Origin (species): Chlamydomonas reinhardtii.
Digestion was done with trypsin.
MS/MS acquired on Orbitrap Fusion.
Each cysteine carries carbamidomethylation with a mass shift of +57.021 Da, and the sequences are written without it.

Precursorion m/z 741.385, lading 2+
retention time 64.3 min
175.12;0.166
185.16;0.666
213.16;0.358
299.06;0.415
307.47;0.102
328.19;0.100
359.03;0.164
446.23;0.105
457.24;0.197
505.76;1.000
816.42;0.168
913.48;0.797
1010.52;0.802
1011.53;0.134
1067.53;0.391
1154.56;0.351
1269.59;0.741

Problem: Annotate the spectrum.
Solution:
  175.12 y1
  185.16 a2
  213.16 b2
  328.19 b3
  446.23 y4
  457.24 y9^2
  505.76 y10^2
  816.42 y8
  913.48 y9
  1010.52 y10
  1067.53 y11
  1154.56 y12
  1269.59 y13

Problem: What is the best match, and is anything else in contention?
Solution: LVDSGPPGAEIAAER (prob. 99%)

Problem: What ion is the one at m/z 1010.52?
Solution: The identity of the m/z 1010.52 peak is y10: the last 10 residues (PPGAEIAAER), charge 1+.

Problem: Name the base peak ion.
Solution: Ion y10^2 is the peak at m/z 505.76: the last 10 residues (PPGAEIAAER), charge 2+.